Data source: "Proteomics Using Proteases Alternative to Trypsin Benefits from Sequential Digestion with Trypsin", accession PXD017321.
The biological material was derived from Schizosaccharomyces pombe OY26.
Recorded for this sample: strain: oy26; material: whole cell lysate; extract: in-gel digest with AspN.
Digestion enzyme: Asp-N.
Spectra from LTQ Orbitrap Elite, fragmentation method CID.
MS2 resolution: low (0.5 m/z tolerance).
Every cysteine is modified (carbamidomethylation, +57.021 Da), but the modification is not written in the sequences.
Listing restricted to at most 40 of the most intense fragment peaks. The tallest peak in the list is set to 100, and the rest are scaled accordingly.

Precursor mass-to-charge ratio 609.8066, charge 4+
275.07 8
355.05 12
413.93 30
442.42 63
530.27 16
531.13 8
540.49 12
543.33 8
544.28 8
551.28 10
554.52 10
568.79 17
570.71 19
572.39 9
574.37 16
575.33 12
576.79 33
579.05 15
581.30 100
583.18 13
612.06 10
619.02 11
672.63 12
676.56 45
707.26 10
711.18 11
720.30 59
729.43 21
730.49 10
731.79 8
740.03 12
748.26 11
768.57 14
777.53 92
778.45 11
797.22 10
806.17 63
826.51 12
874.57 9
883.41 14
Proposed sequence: DQRGQGRNFYESDGPGANLVKK
Estimated confidence: high
Modifications: none; Calculated monoisotopic mass: 2435.1942 Da; Precursor mass error: +1.3 ppm; Cleavages seen: 8 of 21; Protein match: ATP-dependent RNA helicase dbp2 (dbp2, P24782); Position in protein: 51-72; Protein's organism: Schizosaccharomyces pombe; Precursor neutral mass: 2435.197 Da; Residues the ladder does not order: D1-F9, Y10-E11, A17-V20
Labelled peaks: 275.07 = y2, 413.93 = y8 2+, 442.42 = y9 2+, 530.27 = b9 2+, 543.33 = y11 2+, 672.63 = y6, 676.56 = b11 2+, 720.30 = b12 2+, 729.43 = y7, 730.49 = y7 M+1, 777.53 = b13 2+, 806.17 = b14 2+, 826.51 = y8